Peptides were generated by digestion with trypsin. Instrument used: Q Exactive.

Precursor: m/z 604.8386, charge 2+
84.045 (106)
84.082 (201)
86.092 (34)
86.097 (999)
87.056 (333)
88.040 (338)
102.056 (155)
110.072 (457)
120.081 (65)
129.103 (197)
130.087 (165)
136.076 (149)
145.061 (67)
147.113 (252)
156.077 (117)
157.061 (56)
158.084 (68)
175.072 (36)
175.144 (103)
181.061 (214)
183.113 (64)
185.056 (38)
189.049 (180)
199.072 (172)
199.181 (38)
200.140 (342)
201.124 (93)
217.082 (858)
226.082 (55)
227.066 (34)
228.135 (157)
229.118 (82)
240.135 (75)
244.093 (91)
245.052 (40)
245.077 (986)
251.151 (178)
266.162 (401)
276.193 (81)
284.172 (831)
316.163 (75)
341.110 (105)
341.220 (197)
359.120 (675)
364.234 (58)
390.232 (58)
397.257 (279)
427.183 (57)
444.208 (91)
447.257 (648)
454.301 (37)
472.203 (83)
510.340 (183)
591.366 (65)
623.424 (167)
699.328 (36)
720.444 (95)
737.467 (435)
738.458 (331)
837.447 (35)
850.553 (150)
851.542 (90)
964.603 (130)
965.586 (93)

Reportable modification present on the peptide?
Negative.

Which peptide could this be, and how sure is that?
DENINLLIHK (near certain, 99%)

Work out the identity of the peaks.
- 86.10: immonium L/I
- 245.08: b2
- 217.08: a2
- 284.17: y2
- 359.12: b3
- 110.07: immonium H
- 737.47: y6
- 266.16: y2-18
- 200.14: internal NI-28
- 88.04: a1
- 87.06: immonium N
- 397.26: y3
- 147.11: y1
- 84.08: immonium K-17
- 341.22: internal INL
- 129.10: y1-18
- 510.34: y4
- 251.15: internal IH
- 623.42: y5
- 130.09: y1-17
- 228.14: internal NI
- 102.06: immonium E
- 850.55: y7
- 964.60: y8
- 84.05: immonium E-18
- 341.11: b3-18
- 720.44: y6-17
- 244.09: internal EN
- 444.21: a4
- 472.20: b4
- 364.23: internal LIH
- 226.08: internal EN-18
- 454.30: internal INLL
- 699.33: b6
- 227.07: b2-18

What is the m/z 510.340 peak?
At m/z 510.340 the ion is y4, which denotes the last 4 residues (LIHK), charge 1+.

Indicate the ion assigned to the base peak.
The ion at m/z 86.097 is immonium L/I, corresponding to the immonium ion of leucine or isoleucine.

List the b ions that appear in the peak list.
b2, b3, b4 and b6.

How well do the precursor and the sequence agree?
With a calculated m/z of 604.8353, the error comes to +5.4 ppm.